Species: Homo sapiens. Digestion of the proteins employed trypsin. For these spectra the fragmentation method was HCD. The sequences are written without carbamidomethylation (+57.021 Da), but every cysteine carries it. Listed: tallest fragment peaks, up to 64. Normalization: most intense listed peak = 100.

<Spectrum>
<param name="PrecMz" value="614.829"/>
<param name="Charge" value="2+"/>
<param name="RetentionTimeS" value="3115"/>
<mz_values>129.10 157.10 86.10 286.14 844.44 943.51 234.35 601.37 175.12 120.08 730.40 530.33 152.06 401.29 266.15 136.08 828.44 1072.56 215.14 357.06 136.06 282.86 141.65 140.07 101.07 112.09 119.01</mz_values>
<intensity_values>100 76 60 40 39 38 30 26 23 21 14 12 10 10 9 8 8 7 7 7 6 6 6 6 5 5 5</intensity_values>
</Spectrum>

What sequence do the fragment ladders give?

For the precursor at m/z 614.829 in charge state 2+, the neutral mass is 1227.643 Da.

y series (read from the C-terminus; start 19.018, water plus a proton):
y1 175.12: +156.10 = R
y3 401.29: +226.17 = a mass that would fit L/I + L/I
y4 530.33: +129.04 = E
y5 601.37: +71.04 = A
y6 730.40: +129.03 = E
y7 844.44: +114.04 = N
y8 943.51: +99.07 = V
y9 1072.56: +129.05 = E
From the end of the y ladder to the whole peptide (MH+): 156.09 = perhaps R, or G + V (order unknown)

b ladder as read from the N-terminus, with a proton (1.007) as the base:
b 157.10: +156.09 = perhaps R, or G + V (order unknown)
b 286.14: +129.04 = E

Result: [156.09 Da]EVNEAE[226.17 Da]R, incomplete where a mass is shown.

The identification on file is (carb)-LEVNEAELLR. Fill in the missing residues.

156.09: (carb)-L, 156.090 by calculation
226.17: LL, 226.168 by calculation
Whole peptide: calculated 1227.646 Da, measured 1227.643.

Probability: 0.99
Marked peaks: imm L/I = 86.10; imm R-NH3 = 112.09; a1+ = 129.10; b1+ = 157.10; y1+ = 175.12; b2+ = 286.14; y3+ = 401.29; y4+ = 530.33; y5+ = 601.37; y6+ = 730.40; y7+ = 844.44; y8+ = 943.51; y9+ = 1072.56